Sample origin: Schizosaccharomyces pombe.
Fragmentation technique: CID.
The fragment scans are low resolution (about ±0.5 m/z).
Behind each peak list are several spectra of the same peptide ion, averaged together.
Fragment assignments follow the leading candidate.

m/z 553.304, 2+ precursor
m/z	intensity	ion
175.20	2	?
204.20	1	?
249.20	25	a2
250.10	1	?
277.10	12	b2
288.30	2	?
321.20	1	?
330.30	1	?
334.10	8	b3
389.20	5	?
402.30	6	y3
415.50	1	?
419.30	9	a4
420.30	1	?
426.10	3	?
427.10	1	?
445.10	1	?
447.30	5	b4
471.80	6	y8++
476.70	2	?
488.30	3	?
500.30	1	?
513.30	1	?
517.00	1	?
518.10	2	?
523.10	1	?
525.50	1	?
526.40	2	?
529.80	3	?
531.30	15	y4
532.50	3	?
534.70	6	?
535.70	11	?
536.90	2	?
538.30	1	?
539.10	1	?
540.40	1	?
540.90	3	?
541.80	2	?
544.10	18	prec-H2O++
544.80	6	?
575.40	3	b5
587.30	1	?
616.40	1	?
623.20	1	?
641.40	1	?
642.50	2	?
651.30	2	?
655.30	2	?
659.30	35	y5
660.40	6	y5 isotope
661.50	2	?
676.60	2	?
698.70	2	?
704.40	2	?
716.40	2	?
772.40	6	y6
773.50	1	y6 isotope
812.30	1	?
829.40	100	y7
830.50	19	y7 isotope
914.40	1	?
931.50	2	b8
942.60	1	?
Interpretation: YLGLQENIR - 0.99
Mods: none
Chemical formula: C49H80N14O15
Calculated monoisotopic mass: 1104.5928 Da
Explained intensity: 73%
From protein: Myosin-1 (myo1, Q9Y7Z8)
Taxon: Schizosaccharomyces pombe